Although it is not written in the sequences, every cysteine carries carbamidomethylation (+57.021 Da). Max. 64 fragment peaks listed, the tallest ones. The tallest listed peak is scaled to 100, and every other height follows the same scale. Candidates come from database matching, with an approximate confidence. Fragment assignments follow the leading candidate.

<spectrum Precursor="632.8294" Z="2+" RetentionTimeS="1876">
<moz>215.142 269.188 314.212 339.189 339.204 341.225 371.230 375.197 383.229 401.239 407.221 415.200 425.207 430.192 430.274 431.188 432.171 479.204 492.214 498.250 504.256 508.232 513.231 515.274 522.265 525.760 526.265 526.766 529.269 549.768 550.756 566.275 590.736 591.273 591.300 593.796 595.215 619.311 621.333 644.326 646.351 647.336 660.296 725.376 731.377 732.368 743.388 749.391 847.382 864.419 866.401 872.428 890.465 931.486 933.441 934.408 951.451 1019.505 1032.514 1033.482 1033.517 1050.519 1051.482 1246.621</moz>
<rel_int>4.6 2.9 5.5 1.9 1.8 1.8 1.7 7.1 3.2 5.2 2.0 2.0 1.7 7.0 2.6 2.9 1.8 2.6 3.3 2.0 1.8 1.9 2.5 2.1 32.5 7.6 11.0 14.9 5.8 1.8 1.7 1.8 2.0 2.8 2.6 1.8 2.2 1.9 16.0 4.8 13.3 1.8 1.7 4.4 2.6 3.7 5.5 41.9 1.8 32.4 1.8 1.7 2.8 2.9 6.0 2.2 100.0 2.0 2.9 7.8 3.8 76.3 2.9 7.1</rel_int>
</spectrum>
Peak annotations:
375.197,y3
522.265,y4
621.333,y5
749.391,y6
864.419,y7
951.451,y8
1050.519,y9
525.760,y9++
215.142,b2
314.212,b3
401.239,b4
644.326,b6
743.388,b7
890.465,b8
1019.505,b9
504.256,y4-H2O
731.377,y6-H2O
732.368,y6-NH3
847.382,y7-NH3
933.441,y8-H2O
1032.514,y9-H2O
1033.482,y9-NH3
383.229,b4-H2O
498.250,b5-H2O
725.376,b7-H2O
430.192,int(VSDQ)
Likeliest peptide: TLVSDQVFEAR
How sure: almost certain, 99%
Other contenders: none found
Molecular formula: C55H89N15O19; Calculated monoisotopic mass: 1263.6459 Da; Error: -1.3 ppm; Intensity explained: 76%; Bond coverage: 8 of 10; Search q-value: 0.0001; Measured neutral mass: 1263.644 Da; Stretches of unproven order: T1-L2, A10-R11

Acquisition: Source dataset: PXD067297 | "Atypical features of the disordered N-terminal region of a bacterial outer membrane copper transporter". Species of origin: Caulobacter vibrioides NA1000. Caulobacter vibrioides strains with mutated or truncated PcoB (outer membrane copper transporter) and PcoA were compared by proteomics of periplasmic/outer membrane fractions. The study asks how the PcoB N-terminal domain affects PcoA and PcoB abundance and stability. The sample: strain: NA1000; medium: PYE. The peptides come from proteins digested with trypsin. MS/MS acquired on timsTOF Pro.